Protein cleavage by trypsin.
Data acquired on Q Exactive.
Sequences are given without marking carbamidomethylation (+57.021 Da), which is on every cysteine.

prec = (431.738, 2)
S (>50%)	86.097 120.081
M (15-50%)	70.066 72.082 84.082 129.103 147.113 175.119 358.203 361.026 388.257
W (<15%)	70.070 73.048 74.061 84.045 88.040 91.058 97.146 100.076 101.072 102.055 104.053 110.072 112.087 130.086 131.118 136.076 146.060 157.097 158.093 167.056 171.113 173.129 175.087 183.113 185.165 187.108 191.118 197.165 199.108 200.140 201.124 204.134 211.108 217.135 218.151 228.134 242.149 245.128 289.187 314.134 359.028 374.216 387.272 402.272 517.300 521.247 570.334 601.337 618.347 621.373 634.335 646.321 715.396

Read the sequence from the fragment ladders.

From precursor m/z 431.738 and charge 2+, the neutral mass comes to 861.461 Da.

Series: y; read from: C-terminus; start: water plus a proton (19.018):
y1 147.113: +128.095 = K
y2 218.151: +71.038 = A
y3 289.187: +71.036 = A
y4 402.272: +113.085 = L/I
y5 517.300: +115.028 = D
y6 618.347: +101.047 = T
y7 715.396: +97.049 = P
Step from the final y ion to the whole peptide (MH+): 147.07 = F

It matches FPTDIAAK, which is 861.460 Da by calculation. These steps cannot tell L from I.

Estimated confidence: high, 99%
Annotation:
86.097  immonium L/I
120.081  immonium F
70.066  immonium P
129.103  y1-H2O
84.082  immonium K-NH3
147.113  y1
358.203  y7^2
218.151  y2
618.347  y6
130.086  y1-NH3
715.396  y7
74.061  immonium T
517.300  y5
171.113  internal-PT-CO
217.135  a2
402.272  y4
201.124  y2-NH3
289.187  y3
200.140  y2-H2O
88.040  immonium D
314.134  internal-PTD
245.128  b2
199.108  internal-PT